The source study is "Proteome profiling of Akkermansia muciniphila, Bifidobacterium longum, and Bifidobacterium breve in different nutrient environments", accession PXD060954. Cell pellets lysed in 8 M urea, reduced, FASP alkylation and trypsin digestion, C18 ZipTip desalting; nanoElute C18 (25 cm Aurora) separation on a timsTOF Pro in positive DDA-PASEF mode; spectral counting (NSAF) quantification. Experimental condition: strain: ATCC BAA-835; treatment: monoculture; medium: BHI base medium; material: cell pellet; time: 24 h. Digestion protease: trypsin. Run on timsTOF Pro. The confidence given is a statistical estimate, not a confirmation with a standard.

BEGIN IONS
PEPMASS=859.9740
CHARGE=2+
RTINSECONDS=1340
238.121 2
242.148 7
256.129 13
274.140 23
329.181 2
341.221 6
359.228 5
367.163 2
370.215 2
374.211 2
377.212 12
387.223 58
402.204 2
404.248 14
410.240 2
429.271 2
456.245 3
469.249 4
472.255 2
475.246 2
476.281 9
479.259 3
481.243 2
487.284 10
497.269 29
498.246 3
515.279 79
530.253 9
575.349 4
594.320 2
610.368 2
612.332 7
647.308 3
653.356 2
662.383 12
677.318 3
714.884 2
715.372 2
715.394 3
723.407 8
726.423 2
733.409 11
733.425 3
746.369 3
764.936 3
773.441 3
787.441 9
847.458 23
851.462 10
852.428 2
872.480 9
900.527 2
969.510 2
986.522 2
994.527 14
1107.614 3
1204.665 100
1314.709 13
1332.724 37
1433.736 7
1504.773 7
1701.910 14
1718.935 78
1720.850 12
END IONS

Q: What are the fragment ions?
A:
242.148: internal-LQ
256.129: b3-H2O
274.140: b3
359.228: a4
377.212: y3
387.223: b4
472.255: internal-PLFN
476.281: y4
487.284: a5
497.269: b5-H2O
515.279: b5
575.349: y5
594.320: b6-H2O
612.332: b6
662.383: y6
714.884: y13-NH3^2
723.407: y13^2
733.425: y7
847.458: y8
851.462: prec-NH3^2
872.480: b8
969.510: b9-NH3
986.522: b9
994.527: y9
1107.614: y10
1204.665: y11
1314.709: y12-H2O
1332.724: y12
1718.935: prec

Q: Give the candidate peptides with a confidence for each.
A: SSVLQPLFNASVVTTR
Confidence in the match: confident

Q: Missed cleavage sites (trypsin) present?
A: Zero.

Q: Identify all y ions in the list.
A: y3, y4, y5, y6, y7, y8, y9, y10, y11, y12 and y13.

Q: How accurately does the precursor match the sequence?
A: Taking 859.9754 as the calculated m/z, the error equals -1.6 ppm.